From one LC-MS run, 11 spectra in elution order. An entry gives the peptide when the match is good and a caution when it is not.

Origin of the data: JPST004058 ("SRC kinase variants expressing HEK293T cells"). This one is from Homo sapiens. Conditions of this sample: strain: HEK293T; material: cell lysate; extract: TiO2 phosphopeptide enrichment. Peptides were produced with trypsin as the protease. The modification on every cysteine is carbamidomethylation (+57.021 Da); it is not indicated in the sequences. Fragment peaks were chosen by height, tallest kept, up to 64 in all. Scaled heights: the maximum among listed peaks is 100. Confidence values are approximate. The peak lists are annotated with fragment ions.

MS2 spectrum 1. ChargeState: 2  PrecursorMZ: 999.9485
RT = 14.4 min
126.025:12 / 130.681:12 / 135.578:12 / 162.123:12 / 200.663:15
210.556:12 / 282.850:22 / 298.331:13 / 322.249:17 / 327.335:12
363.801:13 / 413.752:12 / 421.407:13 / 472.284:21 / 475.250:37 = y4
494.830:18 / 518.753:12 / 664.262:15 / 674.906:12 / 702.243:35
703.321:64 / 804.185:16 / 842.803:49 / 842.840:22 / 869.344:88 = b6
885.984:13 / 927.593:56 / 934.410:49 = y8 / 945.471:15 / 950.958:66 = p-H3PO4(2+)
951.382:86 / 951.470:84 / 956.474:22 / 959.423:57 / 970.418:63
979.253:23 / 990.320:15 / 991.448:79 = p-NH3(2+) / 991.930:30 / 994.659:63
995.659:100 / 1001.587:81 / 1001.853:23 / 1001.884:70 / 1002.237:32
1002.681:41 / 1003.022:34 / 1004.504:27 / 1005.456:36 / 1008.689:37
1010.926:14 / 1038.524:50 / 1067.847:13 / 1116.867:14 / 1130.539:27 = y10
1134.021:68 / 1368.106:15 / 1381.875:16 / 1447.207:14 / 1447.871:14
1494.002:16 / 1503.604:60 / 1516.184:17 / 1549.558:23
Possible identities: {"RKPDY(ph)EPVENTDEAQK": "60%"}

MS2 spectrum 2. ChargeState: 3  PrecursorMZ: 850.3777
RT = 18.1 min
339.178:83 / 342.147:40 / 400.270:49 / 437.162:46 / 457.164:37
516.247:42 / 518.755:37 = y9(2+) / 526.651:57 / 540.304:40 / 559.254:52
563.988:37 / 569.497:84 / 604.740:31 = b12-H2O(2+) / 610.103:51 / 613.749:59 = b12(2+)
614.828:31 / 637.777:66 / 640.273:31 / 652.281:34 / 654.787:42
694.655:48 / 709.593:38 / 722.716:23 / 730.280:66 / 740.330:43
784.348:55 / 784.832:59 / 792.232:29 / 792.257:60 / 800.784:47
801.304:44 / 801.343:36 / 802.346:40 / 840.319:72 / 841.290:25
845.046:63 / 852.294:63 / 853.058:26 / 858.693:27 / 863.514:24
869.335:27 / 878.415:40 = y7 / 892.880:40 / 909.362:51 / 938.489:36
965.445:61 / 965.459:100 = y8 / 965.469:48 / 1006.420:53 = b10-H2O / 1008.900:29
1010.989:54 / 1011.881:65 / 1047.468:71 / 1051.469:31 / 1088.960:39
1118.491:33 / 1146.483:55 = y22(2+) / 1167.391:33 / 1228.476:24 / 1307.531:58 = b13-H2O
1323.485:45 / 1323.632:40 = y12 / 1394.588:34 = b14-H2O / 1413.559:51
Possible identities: {"RTGGPAY(ph)GPSSDVSTASETESEKR": "55%"}

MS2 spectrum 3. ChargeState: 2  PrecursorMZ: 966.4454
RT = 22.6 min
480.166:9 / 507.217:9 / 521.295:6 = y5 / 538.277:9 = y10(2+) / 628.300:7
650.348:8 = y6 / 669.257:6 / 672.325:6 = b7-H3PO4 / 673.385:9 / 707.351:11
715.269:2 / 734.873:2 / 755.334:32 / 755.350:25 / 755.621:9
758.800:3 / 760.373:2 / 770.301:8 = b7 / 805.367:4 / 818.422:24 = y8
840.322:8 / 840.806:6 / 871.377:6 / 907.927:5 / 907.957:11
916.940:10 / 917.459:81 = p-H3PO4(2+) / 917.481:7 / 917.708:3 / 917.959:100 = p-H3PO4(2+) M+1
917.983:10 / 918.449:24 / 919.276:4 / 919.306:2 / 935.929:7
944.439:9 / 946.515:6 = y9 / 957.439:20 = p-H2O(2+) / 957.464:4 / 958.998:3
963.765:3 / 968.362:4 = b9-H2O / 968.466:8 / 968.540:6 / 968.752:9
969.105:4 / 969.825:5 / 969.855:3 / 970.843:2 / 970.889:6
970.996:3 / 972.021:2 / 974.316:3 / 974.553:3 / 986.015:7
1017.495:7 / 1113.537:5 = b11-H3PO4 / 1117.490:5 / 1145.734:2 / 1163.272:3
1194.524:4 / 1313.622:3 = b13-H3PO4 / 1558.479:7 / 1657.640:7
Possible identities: {"T(ph)TASSELSEKPAESVTSK": "35%", "TTASS(ph)ELSEKPAESVTSK": "20%", "TTAS(ph)SELSEKPAESVTSK": "20%", "TT(ph)ASSELSEKPAESVTSK": "10%"}
Positional isomers that this scan does not fully resolve.

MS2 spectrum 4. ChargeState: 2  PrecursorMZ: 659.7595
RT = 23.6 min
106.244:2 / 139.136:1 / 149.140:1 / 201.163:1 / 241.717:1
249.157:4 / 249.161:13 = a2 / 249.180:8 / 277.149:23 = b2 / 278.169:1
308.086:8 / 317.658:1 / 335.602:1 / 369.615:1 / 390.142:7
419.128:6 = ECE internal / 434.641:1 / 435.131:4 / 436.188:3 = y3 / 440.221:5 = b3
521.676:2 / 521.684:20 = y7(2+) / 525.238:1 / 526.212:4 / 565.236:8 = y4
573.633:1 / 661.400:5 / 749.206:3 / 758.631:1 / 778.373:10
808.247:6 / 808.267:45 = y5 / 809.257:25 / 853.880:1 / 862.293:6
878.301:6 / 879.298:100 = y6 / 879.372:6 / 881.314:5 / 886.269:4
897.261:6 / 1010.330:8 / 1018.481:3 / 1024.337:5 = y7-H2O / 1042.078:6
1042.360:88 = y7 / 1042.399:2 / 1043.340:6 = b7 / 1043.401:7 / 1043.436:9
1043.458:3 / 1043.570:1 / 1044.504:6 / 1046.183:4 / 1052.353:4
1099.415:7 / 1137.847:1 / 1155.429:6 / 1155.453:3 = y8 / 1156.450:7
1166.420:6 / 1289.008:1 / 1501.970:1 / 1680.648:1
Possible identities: {"YLYAY(ph)ECEK": "99%"}
Elemental formula: C57H80N11O21PS; Monoisotopic mass: 1317.4989 Da; Error: +4.2 ppm; Cleavages seen: 7 of 8

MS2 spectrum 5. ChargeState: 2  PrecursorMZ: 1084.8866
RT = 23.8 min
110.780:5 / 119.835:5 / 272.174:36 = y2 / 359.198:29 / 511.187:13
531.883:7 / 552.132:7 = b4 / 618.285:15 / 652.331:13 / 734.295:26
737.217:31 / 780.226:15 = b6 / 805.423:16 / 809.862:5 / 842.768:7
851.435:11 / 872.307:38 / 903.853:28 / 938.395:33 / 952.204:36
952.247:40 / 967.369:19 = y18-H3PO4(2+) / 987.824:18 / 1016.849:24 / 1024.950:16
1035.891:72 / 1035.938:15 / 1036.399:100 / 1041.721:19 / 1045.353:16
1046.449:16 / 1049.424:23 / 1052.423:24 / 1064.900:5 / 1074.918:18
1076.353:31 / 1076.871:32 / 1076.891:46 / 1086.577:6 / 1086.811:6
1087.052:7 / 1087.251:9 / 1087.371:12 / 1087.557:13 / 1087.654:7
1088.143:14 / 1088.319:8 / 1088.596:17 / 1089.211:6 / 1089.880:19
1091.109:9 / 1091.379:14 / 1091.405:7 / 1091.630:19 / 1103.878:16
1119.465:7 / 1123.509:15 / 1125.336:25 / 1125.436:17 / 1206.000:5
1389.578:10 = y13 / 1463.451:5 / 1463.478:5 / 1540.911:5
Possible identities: {"HSCS(ph)PMGDGDPEAMEESPR": "40%", "HS(ph)CSPMGDGDPEAMEESPR": "25%", "HSCSPMGDGDPEAMEES(ph)PR": "25%"}
Positional isomers that this scan does not fully resolve.

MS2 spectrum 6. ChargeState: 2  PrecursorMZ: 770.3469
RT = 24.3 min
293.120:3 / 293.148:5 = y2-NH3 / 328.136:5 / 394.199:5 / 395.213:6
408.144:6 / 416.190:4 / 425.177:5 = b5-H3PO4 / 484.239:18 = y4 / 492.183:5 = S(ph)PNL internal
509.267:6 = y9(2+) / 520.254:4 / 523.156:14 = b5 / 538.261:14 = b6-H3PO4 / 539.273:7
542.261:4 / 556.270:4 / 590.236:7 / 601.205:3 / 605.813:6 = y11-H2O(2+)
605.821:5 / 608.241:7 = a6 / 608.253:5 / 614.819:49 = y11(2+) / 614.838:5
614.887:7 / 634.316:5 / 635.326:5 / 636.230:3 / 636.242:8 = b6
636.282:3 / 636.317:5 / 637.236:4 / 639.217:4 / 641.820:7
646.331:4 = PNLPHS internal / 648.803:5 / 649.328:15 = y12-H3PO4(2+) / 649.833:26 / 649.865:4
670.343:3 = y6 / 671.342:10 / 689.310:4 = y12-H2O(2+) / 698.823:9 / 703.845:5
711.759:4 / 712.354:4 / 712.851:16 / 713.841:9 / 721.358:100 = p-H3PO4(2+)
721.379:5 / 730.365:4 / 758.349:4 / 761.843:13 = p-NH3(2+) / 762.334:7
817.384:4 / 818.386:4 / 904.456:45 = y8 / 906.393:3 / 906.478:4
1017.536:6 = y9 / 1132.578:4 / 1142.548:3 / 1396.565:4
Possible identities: {"SGS(ph)PNLPHSVSSYK": "98%"}
Elemental formula: C63H99N18O25P; Monoisotopic mass: 1538.6766 Da; Error: +1.7 ppm; Cleavages seen: 5 of 13

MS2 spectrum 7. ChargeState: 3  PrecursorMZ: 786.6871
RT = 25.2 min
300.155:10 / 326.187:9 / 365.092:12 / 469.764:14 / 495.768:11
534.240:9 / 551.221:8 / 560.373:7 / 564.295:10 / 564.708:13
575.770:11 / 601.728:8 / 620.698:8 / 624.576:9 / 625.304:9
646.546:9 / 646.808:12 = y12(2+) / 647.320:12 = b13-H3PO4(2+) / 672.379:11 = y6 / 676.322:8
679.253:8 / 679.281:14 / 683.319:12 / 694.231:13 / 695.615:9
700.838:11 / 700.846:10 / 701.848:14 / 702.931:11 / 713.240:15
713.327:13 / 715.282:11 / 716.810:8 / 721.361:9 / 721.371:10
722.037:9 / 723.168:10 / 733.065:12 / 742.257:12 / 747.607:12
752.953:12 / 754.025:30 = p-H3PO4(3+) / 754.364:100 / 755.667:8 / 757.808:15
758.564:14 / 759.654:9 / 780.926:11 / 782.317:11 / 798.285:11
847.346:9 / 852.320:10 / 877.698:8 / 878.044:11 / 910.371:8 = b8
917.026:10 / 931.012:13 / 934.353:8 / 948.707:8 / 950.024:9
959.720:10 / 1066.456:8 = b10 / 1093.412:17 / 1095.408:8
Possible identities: {"S(ph)AASREDLVGPEVGAS(ph)PQSGRK": "40%", "SAAS(ph)REDLVGPEVGAS(ph)PQSGRK": "20%"}
Positional isomers that this scan does not fully resolve.

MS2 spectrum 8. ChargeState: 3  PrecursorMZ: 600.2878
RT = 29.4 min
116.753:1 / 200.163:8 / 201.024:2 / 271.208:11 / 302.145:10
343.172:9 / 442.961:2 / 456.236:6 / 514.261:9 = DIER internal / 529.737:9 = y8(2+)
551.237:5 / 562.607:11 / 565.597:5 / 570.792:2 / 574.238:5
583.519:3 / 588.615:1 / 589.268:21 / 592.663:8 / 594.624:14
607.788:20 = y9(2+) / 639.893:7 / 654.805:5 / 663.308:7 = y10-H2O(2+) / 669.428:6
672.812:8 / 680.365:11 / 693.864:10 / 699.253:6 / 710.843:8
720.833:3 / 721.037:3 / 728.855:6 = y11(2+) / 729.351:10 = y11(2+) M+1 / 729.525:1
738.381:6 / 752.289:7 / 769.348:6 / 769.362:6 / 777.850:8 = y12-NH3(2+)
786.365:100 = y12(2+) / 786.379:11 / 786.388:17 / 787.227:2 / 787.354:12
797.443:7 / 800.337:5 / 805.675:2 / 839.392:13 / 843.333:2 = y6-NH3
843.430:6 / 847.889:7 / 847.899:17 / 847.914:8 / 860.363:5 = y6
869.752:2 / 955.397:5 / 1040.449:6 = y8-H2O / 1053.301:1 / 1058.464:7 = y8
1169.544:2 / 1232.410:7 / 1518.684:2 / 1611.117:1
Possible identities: {"NLDIERPTY(ph)TNLNR": "90%"}
Elemental formula: C73H120N23O28P; Monoisotopic mass: 1797.8411 Da; Error: +0.3 ppm; Cleavages seen: 5 of 13

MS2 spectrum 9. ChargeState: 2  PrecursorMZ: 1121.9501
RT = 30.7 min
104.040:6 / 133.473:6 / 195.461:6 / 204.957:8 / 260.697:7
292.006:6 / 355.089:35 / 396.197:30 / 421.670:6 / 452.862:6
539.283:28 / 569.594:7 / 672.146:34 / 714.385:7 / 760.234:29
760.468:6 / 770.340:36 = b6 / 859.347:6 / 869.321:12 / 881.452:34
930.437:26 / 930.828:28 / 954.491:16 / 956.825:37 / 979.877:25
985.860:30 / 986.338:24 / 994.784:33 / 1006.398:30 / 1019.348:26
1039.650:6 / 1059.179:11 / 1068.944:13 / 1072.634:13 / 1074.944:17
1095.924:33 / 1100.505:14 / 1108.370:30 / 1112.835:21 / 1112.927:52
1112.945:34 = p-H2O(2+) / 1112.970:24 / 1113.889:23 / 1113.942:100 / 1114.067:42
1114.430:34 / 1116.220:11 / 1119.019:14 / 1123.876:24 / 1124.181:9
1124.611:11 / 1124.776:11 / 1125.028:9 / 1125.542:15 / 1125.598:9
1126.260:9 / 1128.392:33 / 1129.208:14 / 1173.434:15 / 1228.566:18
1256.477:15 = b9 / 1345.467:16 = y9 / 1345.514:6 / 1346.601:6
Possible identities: {"QIYYSDKY(ph)DDEEFEYR": "30%", "QIYYSDKYDDEEFEY(ph)R": "25%"}
Positional isomers that this scan does not fully resolve.

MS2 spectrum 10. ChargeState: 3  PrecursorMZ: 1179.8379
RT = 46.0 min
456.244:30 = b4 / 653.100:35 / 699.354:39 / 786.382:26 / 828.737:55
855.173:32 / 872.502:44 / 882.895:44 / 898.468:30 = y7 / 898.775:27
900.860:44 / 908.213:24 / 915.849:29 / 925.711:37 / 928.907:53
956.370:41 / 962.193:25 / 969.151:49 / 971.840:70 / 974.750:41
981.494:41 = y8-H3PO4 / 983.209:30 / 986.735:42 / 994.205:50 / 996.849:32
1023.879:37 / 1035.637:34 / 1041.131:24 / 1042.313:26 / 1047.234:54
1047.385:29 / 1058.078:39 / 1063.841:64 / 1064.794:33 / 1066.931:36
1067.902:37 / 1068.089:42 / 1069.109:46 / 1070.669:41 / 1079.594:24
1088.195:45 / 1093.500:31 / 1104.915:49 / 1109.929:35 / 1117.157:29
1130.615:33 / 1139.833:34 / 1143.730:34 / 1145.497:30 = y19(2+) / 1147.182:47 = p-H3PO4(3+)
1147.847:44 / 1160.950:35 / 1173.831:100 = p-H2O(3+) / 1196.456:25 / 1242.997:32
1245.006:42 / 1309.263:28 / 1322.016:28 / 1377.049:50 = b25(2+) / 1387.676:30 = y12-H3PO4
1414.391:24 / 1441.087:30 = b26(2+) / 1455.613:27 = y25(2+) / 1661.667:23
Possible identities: {"KTPEGDAS(ph)PSTPEENETTTTSAFT(ph)IQEYFAK": "30%", "KTPEGDASPST(ph)PEENETTTTSAFT(ph)IQEYFAK": "15%", "KTPEGDASPS(ph)TPEENETTTTSAFT(ph)IQEYFAK": "10%"}
Positional isomers that this scan does not fully resolve.

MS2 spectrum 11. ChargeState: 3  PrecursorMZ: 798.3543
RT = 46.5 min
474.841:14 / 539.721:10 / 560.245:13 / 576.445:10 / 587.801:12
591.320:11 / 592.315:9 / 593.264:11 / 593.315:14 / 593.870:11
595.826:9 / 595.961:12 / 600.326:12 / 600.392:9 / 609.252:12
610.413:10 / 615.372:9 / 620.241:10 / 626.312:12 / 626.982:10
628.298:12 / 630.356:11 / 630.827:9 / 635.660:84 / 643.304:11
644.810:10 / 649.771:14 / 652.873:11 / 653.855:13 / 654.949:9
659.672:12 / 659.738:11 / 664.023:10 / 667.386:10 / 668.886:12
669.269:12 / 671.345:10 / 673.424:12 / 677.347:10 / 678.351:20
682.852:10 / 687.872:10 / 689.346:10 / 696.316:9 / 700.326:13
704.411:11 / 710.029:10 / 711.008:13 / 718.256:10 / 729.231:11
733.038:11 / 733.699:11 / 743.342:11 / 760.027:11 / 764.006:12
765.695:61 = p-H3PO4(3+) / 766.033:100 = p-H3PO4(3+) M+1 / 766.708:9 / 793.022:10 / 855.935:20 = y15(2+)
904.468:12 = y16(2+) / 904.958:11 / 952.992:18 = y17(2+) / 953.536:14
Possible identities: {"S(ph)PGS(ph)PPGPELPIETALDDRER": "60%"}